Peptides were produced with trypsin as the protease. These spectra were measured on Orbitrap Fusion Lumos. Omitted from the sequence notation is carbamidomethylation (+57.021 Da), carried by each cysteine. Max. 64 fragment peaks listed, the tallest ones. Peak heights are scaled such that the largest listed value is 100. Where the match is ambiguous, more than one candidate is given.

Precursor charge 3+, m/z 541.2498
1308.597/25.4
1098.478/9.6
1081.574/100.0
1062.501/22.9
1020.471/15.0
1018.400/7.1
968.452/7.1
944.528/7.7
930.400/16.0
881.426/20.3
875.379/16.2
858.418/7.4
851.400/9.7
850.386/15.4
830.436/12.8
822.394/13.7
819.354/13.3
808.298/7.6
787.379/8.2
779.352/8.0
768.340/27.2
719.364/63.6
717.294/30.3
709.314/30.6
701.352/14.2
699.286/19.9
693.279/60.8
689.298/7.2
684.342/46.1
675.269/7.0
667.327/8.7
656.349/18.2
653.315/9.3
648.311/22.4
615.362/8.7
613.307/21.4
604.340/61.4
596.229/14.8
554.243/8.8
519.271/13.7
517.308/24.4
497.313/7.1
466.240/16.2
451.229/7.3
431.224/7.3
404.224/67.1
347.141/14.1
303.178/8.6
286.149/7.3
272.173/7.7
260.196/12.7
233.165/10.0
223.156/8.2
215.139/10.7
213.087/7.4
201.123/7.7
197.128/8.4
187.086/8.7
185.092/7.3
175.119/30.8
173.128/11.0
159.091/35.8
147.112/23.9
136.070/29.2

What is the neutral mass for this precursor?
M = (m/z − 1.00728) × 3 = 1620.728 Da.

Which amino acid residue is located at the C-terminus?
R = arginine.

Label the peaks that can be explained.
y1+ +R at 175.119, y2+ +Q at 303.178, y3+ +T at 404.224, y4+ +I at 517.308, y5+ +S at 604.340, y6+ +D at 719.364, b8+ at 717.294, b10+ +WD at 1018.400, y2-NH3+ at 286.149, y6-H2O+ at 701.352, b8-H2O+ at 699.286, a8+ at 689.298, imm(W) at 159.091

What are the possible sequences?
GGYGHSSAWDSITQR
Estimated confidence: 0.99
Probable co-eluting peptide: NSLDDYDLK, charge 2, m/z 541.75; its peaks: y1+ at 147.112, y2+ at 260.196, y5+ at 653.315, y6+ at 768.340, y7+ at 881.426, y8+ at 968.452